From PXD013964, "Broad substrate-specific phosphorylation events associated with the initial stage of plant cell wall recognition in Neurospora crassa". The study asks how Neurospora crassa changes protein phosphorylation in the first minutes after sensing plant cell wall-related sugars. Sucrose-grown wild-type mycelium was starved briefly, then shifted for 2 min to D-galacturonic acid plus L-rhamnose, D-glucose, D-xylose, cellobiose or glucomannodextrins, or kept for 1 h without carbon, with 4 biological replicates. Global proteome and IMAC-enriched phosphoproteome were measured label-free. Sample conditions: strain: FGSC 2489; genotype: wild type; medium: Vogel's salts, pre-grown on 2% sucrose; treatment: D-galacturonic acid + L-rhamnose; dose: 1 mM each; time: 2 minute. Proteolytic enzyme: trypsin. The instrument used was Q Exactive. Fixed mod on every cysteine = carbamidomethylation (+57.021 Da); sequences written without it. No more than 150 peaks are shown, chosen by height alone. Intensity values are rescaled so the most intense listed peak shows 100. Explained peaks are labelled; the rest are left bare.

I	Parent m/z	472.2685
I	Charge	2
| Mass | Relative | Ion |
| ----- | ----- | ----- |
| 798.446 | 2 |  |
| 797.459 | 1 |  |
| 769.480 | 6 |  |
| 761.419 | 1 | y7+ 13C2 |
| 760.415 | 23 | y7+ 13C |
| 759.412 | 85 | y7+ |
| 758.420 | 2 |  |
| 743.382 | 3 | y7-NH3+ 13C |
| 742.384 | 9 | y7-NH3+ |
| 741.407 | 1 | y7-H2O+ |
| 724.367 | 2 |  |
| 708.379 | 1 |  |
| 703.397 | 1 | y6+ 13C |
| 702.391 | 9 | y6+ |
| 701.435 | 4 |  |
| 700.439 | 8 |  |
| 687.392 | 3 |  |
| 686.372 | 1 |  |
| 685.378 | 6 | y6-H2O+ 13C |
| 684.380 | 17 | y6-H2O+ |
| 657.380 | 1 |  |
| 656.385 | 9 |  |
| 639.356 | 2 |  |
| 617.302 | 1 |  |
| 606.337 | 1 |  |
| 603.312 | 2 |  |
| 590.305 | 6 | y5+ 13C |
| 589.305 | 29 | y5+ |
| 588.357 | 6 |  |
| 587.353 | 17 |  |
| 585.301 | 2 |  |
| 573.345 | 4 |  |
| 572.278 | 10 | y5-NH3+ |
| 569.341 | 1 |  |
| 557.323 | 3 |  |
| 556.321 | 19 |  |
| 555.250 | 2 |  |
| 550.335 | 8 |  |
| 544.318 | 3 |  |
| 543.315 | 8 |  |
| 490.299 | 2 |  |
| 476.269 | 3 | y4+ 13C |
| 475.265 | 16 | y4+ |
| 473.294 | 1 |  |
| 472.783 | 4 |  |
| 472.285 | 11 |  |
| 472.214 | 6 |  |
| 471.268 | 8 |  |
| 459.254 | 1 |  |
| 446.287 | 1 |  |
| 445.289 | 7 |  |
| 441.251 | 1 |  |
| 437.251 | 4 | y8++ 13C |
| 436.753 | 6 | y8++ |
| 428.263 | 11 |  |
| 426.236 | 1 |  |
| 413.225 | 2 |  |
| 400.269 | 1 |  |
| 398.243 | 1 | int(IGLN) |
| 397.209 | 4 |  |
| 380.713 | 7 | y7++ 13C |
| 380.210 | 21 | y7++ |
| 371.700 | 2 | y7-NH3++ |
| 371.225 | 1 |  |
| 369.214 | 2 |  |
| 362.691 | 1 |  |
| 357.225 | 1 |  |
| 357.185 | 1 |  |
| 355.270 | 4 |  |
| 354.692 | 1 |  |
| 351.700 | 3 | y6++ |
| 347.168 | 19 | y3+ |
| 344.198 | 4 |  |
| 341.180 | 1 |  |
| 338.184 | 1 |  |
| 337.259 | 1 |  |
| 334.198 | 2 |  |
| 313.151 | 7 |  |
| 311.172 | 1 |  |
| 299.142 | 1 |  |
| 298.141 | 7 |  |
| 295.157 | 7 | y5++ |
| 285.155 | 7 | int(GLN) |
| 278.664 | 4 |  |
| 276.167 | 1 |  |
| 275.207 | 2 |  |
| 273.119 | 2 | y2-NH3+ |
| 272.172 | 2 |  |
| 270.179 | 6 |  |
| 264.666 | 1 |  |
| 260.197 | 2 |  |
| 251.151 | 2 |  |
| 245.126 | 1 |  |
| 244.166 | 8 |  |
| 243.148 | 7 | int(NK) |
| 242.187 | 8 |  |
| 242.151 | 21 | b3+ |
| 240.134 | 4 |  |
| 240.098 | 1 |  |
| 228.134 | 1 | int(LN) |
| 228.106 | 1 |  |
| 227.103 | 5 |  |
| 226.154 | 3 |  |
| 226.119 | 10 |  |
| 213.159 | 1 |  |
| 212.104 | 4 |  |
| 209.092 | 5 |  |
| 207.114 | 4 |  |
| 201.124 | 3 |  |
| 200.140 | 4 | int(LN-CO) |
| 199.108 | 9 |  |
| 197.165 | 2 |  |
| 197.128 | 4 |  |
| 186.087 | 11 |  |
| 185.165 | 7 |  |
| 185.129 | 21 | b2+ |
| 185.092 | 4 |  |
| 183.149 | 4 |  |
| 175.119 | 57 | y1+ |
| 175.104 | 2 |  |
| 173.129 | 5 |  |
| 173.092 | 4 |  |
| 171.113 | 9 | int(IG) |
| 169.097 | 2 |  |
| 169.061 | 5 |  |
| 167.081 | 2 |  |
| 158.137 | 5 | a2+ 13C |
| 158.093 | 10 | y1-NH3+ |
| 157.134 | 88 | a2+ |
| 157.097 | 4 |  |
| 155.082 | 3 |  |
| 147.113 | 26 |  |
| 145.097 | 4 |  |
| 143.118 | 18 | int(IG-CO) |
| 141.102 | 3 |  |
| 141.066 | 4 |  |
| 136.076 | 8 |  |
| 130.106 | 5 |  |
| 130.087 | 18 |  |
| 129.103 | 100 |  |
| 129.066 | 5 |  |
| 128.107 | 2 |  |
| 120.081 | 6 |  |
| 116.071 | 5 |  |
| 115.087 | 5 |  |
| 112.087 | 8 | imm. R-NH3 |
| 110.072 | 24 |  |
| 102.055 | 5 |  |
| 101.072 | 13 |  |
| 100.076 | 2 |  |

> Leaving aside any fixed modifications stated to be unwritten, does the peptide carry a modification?
Nope.

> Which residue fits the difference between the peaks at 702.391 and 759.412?
Delta = 57.021; match: glycine (G) (residue mass 57.021).

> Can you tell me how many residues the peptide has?
Number of residues: 9.

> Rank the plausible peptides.
AIGLNKGDR - high

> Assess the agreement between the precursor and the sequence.
The calculated value is m/z 472.2696, and the resulting error is -2.4 ppm.

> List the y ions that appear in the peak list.
y1, y3, y4, y5, y6, y7 and y8.